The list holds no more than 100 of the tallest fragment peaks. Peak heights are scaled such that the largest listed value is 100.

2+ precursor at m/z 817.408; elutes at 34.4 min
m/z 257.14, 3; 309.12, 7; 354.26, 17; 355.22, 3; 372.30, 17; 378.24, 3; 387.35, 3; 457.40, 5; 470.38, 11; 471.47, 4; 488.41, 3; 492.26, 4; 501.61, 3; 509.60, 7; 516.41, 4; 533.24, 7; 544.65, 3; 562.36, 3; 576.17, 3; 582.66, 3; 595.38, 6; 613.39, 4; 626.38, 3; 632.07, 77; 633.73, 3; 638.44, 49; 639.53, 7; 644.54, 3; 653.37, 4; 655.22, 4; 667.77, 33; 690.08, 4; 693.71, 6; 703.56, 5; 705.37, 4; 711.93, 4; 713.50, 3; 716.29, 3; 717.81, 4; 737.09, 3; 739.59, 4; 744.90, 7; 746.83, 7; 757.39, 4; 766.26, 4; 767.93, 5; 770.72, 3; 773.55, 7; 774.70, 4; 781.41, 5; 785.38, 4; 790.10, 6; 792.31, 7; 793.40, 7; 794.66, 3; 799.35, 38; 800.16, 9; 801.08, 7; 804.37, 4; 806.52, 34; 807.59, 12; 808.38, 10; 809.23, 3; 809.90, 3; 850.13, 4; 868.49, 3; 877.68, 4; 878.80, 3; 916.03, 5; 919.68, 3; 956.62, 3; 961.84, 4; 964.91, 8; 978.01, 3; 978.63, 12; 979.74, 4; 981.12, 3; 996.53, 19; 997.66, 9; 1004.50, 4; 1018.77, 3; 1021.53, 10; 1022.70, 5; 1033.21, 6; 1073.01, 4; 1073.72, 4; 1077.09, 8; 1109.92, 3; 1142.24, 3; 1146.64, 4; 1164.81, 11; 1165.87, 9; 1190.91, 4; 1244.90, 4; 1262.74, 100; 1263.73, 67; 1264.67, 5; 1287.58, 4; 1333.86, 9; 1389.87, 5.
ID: GATAAPGSGSAPAPAPKPE
ID confidence: 0.99
Modifications: none | Calculated monoisotopic mass: 1632.8107 Da | Matched intensity: 60% | Bond coverage: 8 of 18 | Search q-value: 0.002 | Organism: Homo sapiens | Neutral mass: 1632.801 Da | Peptide ends: one end was not made by the enzyme | Residues the ladder does not order: G1-A4, P6-S8, G9-S10, P12-A13, P14-A15, P16-K17, P18-E19
Peak assignments: 470.38 y4; 638.44 y6; 806.52 y8; 1021.53 y11; 1262.74 y14; 632.07 y14++; 1333.86 y15; 667.77 y15++; 372.30 b5; 613.39 b8; 757.39 b10; 996.53 b13; 1164.81 b15; 1389.87 b17; 354.26 b5-H2O; 595.38 b8-H2O; 978.63 b13-H2O; 1146.64 b15-H2O; 355.22 b5-H2O isotope; 471.47 y4 isotope; 639.53 y6 isotope; 807.59 y8 isotope; 979.74 b13-H2O isotope; 997.66 b13 isotope; 1022.70 y11 isotope; 1165.87 b15 isotope; 1263.73 y14 isotope

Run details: The specimen is from Homo sapiens. Digestion enzyme: trypsin. MS instrument: LTQ Orbitrap Velos | fragmentation: CID. MS2 resolution: low (0.5 m/z tolerance).